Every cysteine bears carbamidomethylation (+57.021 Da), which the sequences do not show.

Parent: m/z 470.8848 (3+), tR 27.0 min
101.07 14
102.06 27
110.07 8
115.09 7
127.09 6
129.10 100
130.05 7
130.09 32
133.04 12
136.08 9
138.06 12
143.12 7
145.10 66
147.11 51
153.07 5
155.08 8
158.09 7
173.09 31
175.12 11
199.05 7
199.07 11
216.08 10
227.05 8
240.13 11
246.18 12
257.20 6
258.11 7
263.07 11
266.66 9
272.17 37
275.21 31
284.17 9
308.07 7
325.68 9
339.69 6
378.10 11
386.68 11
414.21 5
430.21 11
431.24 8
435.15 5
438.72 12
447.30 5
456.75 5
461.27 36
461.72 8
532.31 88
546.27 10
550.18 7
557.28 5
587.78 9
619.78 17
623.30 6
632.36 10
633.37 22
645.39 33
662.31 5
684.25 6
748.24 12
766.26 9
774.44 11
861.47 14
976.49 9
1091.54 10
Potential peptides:
1. TAM[Oxidation]DN[Deamidated]SEIAGEKK [near certain]
PTMs: oxidation on M3 and deamidation on N5
Theoretical neutral mass: 1409.6344 Da
Mass error: -1.3 ppm
From protein: MICOS complex subunit Mic60 (Immt, Q8CAQ8)
Residues: 257-269
Organism: Mus musculus
Stretches of unproven order: T1-A2, G10-E11
Assigned peaks: 147.11: y1, 275.21: y2, 461.27: y4, 532.31: y5, 266.66: y5²⁺, 645.39: y6, 774.44: y7, 861.47: y8, 431.24: y8²⁺, 976.49: y9, 546.27: y10²⁺, 619.78: y11²⁺, 173.09: b2, 435.15: b4, 550.18: b5, 766.26: b7, 129.10: y1-H2O, 130.09: y1-NH3, 257.20: y2-H2O, 587.78: y11-CH4SO²⁺, 155.08: b2-H2O, 748.24: b7-H2O, 145.10: a2, 258.11: AGE internal, 263.07: M[Oxidation]D internal, 378.10: M[Oxidation]DN[Deamidated] internal, 102.06: Imm-E

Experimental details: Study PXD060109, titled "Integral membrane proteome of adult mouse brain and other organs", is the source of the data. The specimen is from Mus musculus. The sample: genotype: wild type; material: heart; extract: integral membrane fraction (carbonate-extracted); time: adult. Protein cleavage by trypsin.